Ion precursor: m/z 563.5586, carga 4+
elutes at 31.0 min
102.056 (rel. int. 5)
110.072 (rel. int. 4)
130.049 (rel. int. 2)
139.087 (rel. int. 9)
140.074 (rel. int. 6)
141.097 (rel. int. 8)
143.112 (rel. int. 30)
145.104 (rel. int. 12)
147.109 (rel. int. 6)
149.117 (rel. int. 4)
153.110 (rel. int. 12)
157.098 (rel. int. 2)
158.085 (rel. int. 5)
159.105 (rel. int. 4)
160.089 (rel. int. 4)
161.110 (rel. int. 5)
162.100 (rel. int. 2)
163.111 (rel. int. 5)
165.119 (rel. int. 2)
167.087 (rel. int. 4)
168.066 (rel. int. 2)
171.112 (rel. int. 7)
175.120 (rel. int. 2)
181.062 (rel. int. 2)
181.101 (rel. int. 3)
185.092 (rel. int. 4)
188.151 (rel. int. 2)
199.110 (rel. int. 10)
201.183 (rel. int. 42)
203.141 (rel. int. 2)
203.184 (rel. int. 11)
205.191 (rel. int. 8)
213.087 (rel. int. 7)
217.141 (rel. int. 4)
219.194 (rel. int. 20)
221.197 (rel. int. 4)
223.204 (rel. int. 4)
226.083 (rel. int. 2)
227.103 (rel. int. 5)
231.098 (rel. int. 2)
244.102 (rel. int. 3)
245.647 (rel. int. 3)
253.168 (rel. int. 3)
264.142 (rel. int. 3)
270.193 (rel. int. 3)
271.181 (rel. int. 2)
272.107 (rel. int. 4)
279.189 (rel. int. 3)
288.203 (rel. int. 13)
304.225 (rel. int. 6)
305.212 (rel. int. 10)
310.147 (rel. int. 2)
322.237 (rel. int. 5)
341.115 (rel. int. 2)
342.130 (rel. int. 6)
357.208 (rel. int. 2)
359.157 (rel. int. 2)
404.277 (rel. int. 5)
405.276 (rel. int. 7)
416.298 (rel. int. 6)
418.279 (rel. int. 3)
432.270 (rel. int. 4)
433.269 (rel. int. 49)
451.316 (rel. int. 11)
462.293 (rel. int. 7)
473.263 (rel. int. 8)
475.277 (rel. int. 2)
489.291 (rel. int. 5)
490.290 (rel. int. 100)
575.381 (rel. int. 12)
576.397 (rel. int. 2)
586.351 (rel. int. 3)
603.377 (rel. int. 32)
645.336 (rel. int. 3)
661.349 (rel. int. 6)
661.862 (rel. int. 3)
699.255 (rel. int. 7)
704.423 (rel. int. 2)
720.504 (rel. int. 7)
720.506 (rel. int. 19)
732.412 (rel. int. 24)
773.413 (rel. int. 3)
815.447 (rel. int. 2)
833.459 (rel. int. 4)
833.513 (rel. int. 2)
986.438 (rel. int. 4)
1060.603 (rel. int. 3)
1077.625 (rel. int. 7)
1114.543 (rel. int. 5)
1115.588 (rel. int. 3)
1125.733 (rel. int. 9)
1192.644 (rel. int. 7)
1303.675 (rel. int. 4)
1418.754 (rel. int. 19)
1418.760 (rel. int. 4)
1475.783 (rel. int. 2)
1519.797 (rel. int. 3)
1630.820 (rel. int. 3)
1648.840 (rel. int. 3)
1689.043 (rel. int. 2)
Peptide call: (+304.21)-QGIETPEDQNDLRK(+304.21)
P(correct): 99%
PTMs: an iTRAQ 8-plex tag on the N-terminus and an iTRAQ 8-plex tag on K14
Precursor mass error: -0.6 ppm
Backbone bonds with an ion: 11 of 13
Protein match: Splicing factor 1 (SF1, Q15637)
Order taken from the database: Q9-D11
What each peak is: 490.290: b2; 433.269: b1; 603.377: b3; 732.412: b4; 1418.754: y9; 575.381: a3; 451.316: y1; 305.212: whole tag; 473.263: b2-NH3; 720.504: y3; 213.087: internal ET-H2O; 405.276: a1; 1192.644: y7; 699.255: internal PEDQND; 1077.625: y6; 462.293: a2; 171.112: internal GI; 342.130: internal PED; 661.349: y8++; 227.103: internal PE; 102.056: immonium E; 1303.675: y8-H2O; 833.459: b5; 1648.840: y11; 1519.797: y10; 1060.603: y6-NH3; 270.193: internal LR; 586.351: b3-NH3; 1630.820: y11-H2O; 231.098: internal ET; 704.423: a4; 815.447: b5-H2O; 203.141: y2+++

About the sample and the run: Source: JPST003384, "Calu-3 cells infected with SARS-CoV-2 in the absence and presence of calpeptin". Sampled organism(s): Homo sapiens. Conditions of this sample: strain: Calu-3; material: cells. Cleavage enzyme: trypsin. The mass spectrometer was TripleTOF 5600.